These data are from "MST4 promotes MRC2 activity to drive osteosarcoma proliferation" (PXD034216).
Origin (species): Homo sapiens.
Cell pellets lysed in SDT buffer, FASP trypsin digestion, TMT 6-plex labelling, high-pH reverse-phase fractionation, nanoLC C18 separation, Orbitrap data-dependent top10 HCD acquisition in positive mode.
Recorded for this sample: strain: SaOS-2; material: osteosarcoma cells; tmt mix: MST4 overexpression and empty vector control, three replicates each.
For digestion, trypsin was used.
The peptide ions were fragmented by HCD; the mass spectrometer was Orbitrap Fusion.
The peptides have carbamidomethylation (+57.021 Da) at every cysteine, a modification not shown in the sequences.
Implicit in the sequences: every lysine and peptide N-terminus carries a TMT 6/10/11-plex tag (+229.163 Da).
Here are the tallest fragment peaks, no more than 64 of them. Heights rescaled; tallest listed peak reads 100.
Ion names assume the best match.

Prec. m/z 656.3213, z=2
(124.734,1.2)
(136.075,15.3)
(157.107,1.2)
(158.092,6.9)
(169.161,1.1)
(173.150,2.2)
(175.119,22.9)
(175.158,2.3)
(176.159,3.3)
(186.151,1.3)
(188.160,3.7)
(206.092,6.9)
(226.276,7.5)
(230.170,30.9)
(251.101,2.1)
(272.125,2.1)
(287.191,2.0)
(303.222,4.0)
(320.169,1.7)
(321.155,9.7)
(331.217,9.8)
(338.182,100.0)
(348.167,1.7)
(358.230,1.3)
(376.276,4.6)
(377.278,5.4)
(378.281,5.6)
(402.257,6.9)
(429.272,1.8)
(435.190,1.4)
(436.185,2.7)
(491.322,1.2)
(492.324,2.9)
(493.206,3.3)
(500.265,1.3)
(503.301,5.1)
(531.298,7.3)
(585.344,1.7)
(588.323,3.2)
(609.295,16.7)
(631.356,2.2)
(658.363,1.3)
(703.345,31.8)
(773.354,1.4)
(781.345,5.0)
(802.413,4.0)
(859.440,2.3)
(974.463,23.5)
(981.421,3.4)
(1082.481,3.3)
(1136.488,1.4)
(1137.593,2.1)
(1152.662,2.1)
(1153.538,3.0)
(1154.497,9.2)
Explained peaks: 175.119 = y1 +R; 338.182 = y2 +Y; 609.295 = y5 +VGD; 781.345 = y7 +GD; 981.421 = y9 +AE; 331.217 = b1 +T; 402.257 = b2 +A; 531.298 = b3 +E; 588.323 = b4 +G; 703.345 = b5 +D; 802.413 = b6 +V; 859.440 = b7 +G; 974.463 = b8 +D; 157.107 = y1-H2O; 158.092 = y1-NH3; 320.169 = y2-H2O; 321.155 = y2-NH3; 436.185 = y3-NH3; 493.206 = y4-NH3; 303.222 = a1; 503.301 = a3; 272.125 = internal GDV; 435.190 = internal VGDY; 136.075 = Y immonium; 230.170 = tag ion
Putative peptide: TAEGDVGDYR (prob. 0.99)
Explained intensity: 79%
Bonds covered: 9 of 9
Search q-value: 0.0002
Source protein: GDNF-inducible zinc finger protein 1 (GZF1, Q9H116)
Residues: 250-259
Order not shown by the fragments: none